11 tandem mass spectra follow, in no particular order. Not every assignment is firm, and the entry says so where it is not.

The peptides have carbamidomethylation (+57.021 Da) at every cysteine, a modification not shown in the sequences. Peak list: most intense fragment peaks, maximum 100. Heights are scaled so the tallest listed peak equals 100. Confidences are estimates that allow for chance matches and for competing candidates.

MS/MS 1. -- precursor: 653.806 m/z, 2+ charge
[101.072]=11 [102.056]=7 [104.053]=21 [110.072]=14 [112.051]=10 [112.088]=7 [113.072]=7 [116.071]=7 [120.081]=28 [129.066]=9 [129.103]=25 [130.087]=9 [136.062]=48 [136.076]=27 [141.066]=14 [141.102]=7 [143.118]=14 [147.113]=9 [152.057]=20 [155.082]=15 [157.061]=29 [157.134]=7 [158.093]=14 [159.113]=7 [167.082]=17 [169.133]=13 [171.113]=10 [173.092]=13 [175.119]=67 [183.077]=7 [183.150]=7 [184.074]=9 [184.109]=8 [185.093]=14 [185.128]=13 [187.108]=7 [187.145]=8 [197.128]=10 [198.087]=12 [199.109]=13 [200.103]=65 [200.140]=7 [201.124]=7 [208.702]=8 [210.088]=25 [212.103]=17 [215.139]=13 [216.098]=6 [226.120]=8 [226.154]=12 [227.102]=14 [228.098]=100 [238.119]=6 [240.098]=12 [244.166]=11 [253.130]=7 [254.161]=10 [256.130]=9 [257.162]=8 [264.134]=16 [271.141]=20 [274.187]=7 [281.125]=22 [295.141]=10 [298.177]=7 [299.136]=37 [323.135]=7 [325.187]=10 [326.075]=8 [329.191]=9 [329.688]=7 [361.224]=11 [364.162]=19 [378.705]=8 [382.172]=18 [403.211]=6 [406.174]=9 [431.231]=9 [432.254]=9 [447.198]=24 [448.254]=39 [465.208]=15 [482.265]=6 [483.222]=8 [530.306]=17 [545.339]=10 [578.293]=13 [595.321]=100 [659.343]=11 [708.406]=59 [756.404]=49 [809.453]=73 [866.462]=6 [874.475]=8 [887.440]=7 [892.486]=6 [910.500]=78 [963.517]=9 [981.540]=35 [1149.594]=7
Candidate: SS(ph)AATTLFSSVR (85%); S(ph)SAATTLFSSVR (15%)
Localization is not certain.
Backbone bonds with an ion: 9 of 11 | Protein: Inheritance of peroxisomes protein 1 (NCU02359, Q7S4W7) | Order not shown by the fragments: S1-A3
Matched peaks (best match): 112.088: immonium R-NH3, 120.081: immonium F, 155.082: AT-H2O internal, 157.061: b2-H3PO4, 158.093: y1-NH3, 159.113: SV-CO internal, 173.092: AT internal, 175.119: y1, 187.108: SV internal, 187.145: TL-CO internal, 197.128: TL-H2O internal, 215.139: TL internal, 228.098: b3-H3PO4, 257.162: y2-NH3, 274.187: y2, 299.136: b4-H3PO4, 326.075: b3, 361.224: y3, 448.254: y4, 482.265: y9-H2O^2, 578.293: y5-NH3, 595.321: y5, 708.406: y6, 809.453: y7, 892.486: y8-H2O, 910.500: y8, 981.540: y9

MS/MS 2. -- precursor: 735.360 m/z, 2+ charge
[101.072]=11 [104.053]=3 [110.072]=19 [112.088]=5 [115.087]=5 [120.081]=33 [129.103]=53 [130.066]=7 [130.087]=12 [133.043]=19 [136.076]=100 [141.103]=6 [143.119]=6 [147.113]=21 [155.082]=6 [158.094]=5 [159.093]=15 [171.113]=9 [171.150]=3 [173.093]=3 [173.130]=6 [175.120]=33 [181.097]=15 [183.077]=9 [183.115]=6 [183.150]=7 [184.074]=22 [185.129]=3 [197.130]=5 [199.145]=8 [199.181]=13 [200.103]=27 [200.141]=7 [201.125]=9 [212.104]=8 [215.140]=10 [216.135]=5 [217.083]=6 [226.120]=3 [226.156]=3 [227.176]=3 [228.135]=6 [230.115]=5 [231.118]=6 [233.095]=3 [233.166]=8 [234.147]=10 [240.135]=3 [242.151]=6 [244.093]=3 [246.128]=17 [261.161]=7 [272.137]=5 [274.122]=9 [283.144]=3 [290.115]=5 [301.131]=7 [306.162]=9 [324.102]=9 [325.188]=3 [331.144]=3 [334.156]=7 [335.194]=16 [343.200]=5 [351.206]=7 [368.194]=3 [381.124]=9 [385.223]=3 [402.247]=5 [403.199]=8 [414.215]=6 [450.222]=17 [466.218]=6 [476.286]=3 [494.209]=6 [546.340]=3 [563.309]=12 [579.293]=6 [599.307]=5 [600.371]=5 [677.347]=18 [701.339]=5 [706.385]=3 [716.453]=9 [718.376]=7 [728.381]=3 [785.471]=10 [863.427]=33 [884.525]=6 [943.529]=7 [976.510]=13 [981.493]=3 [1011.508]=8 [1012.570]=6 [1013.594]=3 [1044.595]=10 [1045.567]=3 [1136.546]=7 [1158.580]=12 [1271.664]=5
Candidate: LGYCIWNIDTSK (99%)
Backbone bonds with an ion: 10 of 11 | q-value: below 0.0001 | Protein: Translation repressor/antiviral protein Ski3 (NCU09438, Q7S1X7) | Order not shown by the fragments: L1-G2
Matched peaks: 129.103: y1-H2O, 130.087: y1-NH3, 133.043: immonium C(cam), 136.076: immonium Y, 143.119: a2, 147.113: y1, 159.093: immonium W, 171.113: b2, 216.135: y2-H2O, 234.147: y2, 335.194: y3, 381.124: GYC internal, 414.215: IWN internal, 450.222: y4, 494.209: b4, 563.309: y5, 677.347: y6, 863.427: y7, 976.510: y8, 1136.546: y9

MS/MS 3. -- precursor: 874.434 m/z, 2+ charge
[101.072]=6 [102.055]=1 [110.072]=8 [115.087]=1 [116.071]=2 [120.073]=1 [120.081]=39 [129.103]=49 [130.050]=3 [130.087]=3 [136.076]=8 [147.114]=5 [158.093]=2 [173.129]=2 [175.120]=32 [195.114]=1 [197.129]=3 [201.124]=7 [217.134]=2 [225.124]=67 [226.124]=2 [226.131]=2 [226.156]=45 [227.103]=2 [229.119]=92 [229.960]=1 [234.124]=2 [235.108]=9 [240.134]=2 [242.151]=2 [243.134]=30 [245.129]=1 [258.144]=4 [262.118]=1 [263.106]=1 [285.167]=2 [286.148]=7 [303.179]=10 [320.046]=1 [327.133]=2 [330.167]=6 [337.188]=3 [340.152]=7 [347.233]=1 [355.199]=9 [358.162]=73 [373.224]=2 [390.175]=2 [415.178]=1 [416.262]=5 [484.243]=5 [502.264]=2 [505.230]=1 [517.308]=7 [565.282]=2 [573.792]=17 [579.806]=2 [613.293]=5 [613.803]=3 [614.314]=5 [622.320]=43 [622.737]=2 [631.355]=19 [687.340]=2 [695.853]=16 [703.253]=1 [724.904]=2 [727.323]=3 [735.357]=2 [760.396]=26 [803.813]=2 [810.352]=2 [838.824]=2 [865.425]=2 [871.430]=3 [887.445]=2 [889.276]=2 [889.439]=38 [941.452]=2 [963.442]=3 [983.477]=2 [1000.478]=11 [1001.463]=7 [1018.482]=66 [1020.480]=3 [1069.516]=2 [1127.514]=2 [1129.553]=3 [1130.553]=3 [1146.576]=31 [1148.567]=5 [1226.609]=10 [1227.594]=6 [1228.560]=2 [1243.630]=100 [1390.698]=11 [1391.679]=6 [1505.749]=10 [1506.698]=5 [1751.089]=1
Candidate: (ac)-SIDFPKEEENTIQR (99%)
Backbone bonds with an ion: 13 of 13 | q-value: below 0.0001 | Protein: Isoleucine--tRNA ligase, cytoplasmic (NCU03575, Q1K4T0) | Order not shown by the fragments: none
Matched peaks: 101.072: immonium Q, 102.055: a1, 120.081: immonium F, 130.050: b1, 158.093: y1-NH3, 175.120: y1, 201.124: ID-CO internal, 217.134: FP-CO internal, 225.124: b2-H2O, 226.156: PK internal, 229.119: ID internal, 240.134: KE-H2O internal, 242.151: IQ internal, 243.134: b2, 245.129: FP internal, 258.144: KE internal, 285.167: y2-H2O, 286.148: y2-NH3, 303.179: y2, 330.167: a3, 337.188: PKE-H2O internal, 340.152: b3-H2O, 355.199: PKE internal, 358.162: b3, 373.224: FPK internal, 416.262: y3, 484.243: PKEE internal, 502.264: FPKE internal, 505.230: b4, 517.308: y4, 565.282: y9-NH3^2, 573.792: y9^2, 613.803: y10-NH3^2, 622.320: y10^2, 631.355: y5, 687.340: y11-NH3^2, 695.853: y11^2, 727.323: PKEEEN internal, 760.396: y6, 865.425: p-H2O^2, 871.430: y7-H2O, 889.439: y7, 1000.478: y8-H2O, 1001.463: y8-NH3, 1018.482: y8, 1129.553: y9-NH3, 1130.553: y9-NH3 13C, 1146.576: y9, 1226.609: y10-NH3, 1243.630: y10, 1390.698: y11

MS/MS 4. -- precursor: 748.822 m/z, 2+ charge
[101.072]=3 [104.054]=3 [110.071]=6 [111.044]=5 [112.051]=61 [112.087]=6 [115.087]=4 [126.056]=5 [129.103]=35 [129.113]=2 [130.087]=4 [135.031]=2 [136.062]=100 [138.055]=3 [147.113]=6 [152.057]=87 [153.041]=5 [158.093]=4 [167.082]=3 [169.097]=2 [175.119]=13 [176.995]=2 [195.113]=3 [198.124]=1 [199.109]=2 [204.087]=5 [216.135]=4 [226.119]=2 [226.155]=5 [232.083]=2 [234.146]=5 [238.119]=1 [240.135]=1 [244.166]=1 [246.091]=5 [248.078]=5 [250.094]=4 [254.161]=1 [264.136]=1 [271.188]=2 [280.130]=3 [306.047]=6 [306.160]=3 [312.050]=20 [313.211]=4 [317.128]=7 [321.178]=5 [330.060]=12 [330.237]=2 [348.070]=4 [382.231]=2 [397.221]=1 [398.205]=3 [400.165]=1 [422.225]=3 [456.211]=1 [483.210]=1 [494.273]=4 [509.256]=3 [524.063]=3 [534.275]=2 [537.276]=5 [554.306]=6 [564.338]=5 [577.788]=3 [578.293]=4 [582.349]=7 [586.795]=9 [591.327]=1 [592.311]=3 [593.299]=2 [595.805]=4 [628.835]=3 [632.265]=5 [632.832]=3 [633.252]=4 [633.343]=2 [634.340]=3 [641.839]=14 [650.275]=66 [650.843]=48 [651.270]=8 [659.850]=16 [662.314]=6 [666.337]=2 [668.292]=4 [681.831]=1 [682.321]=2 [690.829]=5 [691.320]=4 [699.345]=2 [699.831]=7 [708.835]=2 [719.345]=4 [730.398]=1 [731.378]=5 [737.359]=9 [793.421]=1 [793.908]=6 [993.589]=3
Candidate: RRS(ph)LS(ph)PMSTSSK (85%)
Backbone bonds with an ion: 8 of 11 | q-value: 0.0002 | Protein: Ulp1 protease (NCU00734, Q7SEE4) | Order not shown by the fragments: S3-L4, P6-M7
Matched peaks: 104.054: immonium M, 112.087: immonium R-NH3, 129.103: y1-H2O, 129.113: a1, 130.087: y1-NH3, 147.113: y1, 216.135: y2-H2O, 234.146: y2, 313.211: b2, 321.178: y3, 382.231: b3-H3PO4, 422.225: y4, 509.256: y5, 593.299: b4, 662.314: b5-H3PO4, 699.831: p-H3PO4^2, 719.345: y7-H2O, 737.359: y7

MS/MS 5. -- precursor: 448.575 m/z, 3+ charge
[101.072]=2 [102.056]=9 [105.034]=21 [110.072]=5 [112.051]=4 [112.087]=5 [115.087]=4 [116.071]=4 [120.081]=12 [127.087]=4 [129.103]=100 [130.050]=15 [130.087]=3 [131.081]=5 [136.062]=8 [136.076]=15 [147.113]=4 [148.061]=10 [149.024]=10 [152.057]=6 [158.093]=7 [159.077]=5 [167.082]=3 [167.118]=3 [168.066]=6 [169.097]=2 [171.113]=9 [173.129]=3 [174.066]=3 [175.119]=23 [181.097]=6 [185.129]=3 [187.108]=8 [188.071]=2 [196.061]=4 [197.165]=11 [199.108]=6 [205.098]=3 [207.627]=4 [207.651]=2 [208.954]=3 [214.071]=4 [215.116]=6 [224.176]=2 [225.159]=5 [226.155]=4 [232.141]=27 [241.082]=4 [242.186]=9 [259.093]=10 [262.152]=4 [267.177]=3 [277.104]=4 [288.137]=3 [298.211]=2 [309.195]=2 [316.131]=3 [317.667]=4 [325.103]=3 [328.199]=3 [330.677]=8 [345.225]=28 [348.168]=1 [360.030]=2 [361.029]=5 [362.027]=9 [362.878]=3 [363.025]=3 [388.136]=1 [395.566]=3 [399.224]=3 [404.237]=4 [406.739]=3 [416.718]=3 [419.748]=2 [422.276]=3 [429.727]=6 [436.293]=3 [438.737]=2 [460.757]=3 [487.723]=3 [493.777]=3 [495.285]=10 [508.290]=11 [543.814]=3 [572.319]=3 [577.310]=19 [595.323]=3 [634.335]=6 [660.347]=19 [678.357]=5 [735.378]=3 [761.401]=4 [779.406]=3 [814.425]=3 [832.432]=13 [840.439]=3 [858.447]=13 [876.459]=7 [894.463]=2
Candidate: KLKPTTS(ph)YIGR (70%); KLKPTT(ph)SYIGR (20%); KLKPT(ph)TSYIGR (5%)
Localization is not certain.
Protein: FYVE-type domain-containing protein (NCU08974, Q7S2Z5)
Matched peaks (best match): 112.087: immonium R-NH3, 136.076: immonium Y, 158.093: y1-NH3, 175.119: y1, 215.116: y2-NH3, 224.176: b2-H2O, 225.159: b2-NH3, 232.141: y2, 242.186: b2, 328.199: y3-NH3, 345.225: y3, 438.737: y8-H3PO4^2, 487.723: y8^2, 508.290: y4, 577.310: y5-H3PO4, 678.357: y6-H3PO4, 779.406: y7-H3PO4, 876.459: y8-H3PO4

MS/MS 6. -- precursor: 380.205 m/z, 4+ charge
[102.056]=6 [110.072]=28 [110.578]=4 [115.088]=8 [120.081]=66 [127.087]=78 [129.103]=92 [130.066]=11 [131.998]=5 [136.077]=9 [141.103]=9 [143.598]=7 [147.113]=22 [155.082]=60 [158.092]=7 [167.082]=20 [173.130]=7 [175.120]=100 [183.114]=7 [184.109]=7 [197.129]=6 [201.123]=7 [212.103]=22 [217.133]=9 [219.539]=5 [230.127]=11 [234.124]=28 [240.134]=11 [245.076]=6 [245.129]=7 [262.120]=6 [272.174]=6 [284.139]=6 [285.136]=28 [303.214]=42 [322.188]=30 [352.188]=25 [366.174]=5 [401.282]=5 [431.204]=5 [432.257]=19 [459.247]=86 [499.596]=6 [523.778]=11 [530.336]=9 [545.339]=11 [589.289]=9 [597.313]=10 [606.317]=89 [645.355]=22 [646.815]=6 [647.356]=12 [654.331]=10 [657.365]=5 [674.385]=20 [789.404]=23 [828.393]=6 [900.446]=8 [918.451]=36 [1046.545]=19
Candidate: LPNFKEDELEKR (99%)
Backbone bonds with an ion: 10 of 11 | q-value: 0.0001 | Protein: assimilatory sulfite reductase (NADPH) (cys-2, Q7RZE3) | Order not shown by the fragments: L1-P2
Matched peaks: 102.056: immonium E, 120.081: immonium F, 143.598: y2-NH3^2, 158.092: y1-NH3, 175.120: y1, 303.214: y2, 432.257: y3, 523.778: y8^2, 545.339: y4, 597.313: y9^2, 654.331: y10^2, 657.365: y5-NH3, 674.385: y5, 789.404: y6, 900.446: y7-H2O, 918.451: y7, 1046.545: y8

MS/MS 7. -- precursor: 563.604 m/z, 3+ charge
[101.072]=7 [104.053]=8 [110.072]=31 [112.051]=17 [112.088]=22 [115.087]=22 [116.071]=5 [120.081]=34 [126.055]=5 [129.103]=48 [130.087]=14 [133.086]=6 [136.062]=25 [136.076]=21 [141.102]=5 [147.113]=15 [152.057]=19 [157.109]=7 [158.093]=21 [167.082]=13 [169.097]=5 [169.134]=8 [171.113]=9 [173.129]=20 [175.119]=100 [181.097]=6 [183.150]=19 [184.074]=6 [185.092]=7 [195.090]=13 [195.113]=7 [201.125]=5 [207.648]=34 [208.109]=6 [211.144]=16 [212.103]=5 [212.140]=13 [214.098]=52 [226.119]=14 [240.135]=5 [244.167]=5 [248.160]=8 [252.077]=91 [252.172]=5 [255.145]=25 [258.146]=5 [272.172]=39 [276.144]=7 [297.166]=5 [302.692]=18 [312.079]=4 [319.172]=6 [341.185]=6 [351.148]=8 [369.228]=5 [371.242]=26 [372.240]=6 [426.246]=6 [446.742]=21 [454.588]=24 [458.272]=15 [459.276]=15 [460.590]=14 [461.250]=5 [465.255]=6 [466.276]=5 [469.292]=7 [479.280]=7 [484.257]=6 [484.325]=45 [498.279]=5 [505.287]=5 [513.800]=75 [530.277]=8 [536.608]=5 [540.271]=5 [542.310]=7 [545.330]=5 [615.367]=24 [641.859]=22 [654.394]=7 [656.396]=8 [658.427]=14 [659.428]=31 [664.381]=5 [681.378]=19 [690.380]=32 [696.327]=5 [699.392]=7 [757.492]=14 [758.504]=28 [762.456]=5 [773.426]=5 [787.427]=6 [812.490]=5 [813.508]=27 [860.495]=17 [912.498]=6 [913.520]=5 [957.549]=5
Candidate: LPSRKS(ph)S(ph)GTMIVPR (50%); LPS(ph)RKS(ph)SGTMIVPR (20%); LPS(ph)RKSS(ph)GTMIVPR (20%)
Localization is not certain.
Protein: BZIP transcription factor (NCU00805, Q7SCT7)
Matched peaks (best match): 104.053: immonium M, 112.088: immonium R-NH3, 157.109: y1-H2O, 158.093: y1-NH3, 175.119: y1, 183.150: a2, 211.144: b2, 255.145: y2-NH3, 272.172: y2, 371.242: y3, 469.292: PSRK internal, 484.325: y4, 615.367: y5, 696.327: y11^2, 699.392: y6-NH3, 773.426: y7

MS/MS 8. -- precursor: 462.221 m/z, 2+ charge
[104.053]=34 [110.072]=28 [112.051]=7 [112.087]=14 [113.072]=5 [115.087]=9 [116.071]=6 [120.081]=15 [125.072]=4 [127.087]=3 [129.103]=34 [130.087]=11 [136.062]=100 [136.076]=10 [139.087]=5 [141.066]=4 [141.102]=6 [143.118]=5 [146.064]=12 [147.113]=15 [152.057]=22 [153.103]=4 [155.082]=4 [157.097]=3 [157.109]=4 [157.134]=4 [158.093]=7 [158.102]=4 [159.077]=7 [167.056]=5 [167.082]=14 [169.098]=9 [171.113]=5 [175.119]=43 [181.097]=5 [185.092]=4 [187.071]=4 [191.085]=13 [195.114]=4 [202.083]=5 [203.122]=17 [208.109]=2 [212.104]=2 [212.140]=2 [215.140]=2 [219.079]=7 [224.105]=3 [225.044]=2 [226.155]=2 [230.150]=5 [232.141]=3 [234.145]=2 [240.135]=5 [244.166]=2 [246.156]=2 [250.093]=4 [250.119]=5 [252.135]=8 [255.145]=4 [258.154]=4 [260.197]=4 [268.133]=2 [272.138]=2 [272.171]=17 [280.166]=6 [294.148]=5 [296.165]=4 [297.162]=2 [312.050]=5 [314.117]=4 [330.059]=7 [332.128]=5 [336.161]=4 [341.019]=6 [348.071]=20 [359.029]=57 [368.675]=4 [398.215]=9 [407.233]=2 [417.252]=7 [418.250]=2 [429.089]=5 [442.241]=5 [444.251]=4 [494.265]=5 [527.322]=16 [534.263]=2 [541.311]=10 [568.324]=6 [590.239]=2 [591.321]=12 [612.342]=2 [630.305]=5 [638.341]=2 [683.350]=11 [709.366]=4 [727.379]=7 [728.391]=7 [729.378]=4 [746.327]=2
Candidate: MSNPSM(ox)IK (90%)
Backbone bonds with an ion: 6 of 7 | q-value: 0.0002 | Protein: Probable pyridoxal 5'-phosphate synthase subunit pdx-1 (pdx-1, Q9C1K6) | Order not shown by the fragments: M1-S2
Matched peaks: 104.053: immonium M, 129.103: y1-H2O, 130.087: y1-NH3, 147.113: y1, 191.085: a2, 219.079: b2, 260.197: y2, 296.165: y5^2, 407.233: y3, 494.265: y4, 527.322: y5-CH4SO, 591.321: y5, 728.391: y7-CH4SO

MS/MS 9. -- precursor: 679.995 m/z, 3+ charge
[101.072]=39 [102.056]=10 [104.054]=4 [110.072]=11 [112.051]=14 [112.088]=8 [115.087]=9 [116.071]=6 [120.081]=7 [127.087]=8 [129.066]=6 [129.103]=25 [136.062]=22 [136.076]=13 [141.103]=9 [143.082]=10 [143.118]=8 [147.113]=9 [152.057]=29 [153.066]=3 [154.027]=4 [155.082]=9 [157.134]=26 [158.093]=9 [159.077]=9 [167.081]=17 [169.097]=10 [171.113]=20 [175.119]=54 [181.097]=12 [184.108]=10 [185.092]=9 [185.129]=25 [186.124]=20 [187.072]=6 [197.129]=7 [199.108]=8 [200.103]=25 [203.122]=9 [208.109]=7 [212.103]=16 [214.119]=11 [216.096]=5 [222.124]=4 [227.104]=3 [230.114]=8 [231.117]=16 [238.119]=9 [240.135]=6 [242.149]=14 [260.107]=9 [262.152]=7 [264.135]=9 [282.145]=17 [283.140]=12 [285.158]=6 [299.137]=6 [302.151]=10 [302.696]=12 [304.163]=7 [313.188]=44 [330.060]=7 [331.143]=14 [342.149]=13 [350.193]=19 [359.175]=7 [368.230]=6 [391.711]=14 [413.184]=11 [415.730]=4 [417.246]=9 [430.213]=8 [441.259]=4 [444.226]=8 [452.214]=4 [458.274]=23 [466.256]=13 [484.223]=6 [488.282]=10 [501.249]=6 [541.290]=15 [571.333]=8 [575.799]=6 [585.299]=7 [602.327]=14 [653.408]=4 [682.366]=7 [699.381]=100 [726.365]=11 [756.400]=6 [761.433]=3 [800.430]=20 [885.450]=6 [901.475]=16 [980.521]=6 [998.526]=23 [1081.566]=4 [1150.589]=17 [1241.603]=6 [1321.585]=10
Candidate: IAQMVAASST(ph)PTTPNALER (85%); IAQMVAAS(ph)STPTTPNALER (5%); IAQMVAASS(ph)TPTTPNALER (5%)
Localization is not certain.
Backbone bonds with an ion: 12 of 18 | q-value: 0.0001 | Protein: Uncharacterized protein (NCU01908, Q7SH98) | Order not shown by the fragments: I1-A2, V5-T10
Matched peaks (best match): 101.072: immonium Q, 102.056: immonium E, 104.054: immonium M, 112.088: immonium R-NH3, 157.134: a2, 158.093: y1-NH3, 175.119: y1, 185.129: b2, 212.103: AAS-H2O internal, 230.114: AAS internal, 242.149: VAA internal, 283.140: PNA internal, 302.151: MVA internal, 304.163: y2, 313.188: b3, 331.143: AQM internal, 350.193: y6^2, 359.175: QMV internal, 391.711: y7-H2O^2, 417.246: y3, 430.213: AQMV internal, 444.226: b4, 488.282: y4, 541.290: y10-H3PO4^2, 585.299: y5-NH3, 602.327: y5, 699.381: y6, 800.430: y7, 901.475: y8, 980.521: y9-H2O, 998.526: y9, 1081.566: y10-H3PO4, 1321.585: b13-H2O

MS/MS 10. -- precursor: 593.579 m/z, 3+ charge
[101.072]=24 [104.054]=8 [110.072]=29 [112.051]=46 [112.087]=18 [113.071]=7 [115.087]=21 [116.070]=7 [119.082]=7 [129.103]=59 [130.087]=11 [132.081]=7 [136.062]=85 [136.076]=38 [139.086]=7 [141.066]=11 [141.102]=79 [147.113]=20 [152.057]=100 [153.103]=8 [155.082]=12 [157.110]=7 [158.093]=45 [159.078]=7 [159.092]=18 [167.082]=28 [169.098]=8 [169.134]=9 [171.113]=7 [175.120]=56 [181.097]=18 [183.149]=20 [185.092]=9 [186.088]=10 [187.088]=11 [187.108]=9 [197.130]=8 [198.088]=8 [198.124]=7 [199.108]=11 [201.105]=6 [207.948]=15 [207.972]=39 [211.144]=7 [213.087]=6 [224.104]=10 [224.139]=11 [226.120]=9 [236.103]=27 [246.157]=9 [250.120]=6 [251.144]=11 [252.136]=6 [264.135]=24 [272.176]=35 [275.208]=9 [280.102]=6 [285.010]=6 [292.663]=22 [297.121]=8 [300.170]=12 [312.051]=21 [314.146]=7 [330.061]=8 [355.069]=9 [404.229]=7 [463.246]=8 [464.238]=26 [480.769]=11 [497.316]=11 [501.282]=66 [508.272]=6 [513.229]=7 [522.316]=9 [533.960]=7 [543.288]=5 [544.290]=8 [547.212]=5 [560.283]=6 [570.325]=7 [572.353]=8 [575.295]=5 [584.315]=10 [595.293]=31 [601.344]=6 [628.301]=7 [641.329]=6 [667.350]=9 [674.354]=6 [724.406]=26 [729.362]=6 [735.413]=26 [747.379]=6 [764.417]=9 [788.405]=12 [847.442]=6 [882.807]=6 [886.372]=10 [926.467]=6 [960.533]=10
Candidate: NAQSMSS(ph)LPTT(ph)PTQR (45%); NAQSMSSLPT(ph)T(ph)PTQR (20%); NAQSMS(ph)SLPTT(ph)PTQR (10%); NAQS(ph)MSSLPTT(ph)PTQR (5%)
Localization is not certain.
Protein: FAD-dependent oxidoreductase-like enzyme (NCU05559, Q7S704)
Matched peaks (best match): 101.072: immonium Q, 104.054: immonium M, 112.087: immonium R-NH3, 157.110: y1-H2O, 158.093: a2, 175.120: y1, 186.088: b2, 251.144: y4^2, 292.663: y5-H3PO4^2, 297.121: b3-NH3, 314.146: b3, 404.229: y3, 501.282: y4, 584.315: y5-H3PO4

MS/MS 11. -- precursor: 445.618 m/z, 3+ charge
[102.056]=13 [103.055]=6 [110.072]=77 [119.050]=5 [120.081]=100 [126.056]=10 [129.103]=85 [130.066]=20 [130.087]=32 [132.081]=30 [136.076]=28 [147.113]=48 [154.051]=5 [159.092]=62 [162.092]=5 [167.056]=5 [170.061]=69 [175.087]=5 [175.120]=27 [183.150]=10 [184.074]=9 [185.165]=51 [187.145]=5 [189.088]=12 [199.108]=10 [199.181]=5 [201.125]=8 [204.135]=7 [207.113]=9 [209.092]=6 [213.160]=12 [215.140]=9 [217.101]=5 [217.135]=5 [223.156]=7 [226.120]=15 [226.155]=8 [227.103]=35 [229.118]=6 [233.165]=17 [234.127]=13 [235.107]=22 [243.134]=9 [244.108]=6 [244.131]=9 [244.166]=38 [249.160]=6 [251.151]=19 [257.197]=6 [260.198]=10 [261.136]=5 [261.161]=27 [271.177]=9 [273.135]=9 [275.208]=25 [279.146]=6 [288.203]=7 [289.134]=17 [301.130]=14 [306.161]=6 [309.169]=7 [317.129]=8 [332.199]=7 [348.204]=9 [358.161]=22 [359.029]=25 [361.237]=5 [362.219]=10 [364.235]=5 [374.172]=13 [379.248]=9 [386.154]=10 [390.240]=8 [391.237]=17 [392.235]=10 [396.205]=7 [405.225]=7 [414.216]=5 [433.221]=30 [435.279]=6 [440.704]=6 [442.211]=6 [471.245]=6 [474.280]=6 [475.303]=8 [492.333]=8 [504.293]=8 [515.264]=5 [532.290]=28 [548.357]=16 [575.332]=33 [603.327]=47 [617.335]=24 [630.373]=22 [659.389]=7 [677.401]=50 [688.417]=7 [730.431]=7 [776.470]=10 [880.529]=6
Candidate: KLHIILEDIIK (90%)
Backbone bonds with an ion: 6 of 10 | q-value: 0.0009 | Protein: Protein phosphatase 2C isoform beta (NCU00434, Q7RXS5) | Order not shown by the fragments: K1-H3, L6-D8
Matched peaks: 102.056: immonium E, 110.072: immonium H, 129.103: y1-H2O, 130.087: y1-NH3, 147.113: y1, 187.145: y3^2, 260.198: y2, 361.237: b3-H2O, 362.219: b3-NH3, 379.248: b3, 475.303: b4-NH3, 492.333: b4, 730.431: y6

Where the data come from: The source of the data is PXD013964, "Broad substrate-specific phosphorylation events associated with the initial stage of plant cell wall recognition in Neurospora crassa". The sample was prepared from Neurospora crassa. Protein digestion was performed with trypsin. The instrument was Q Exactive.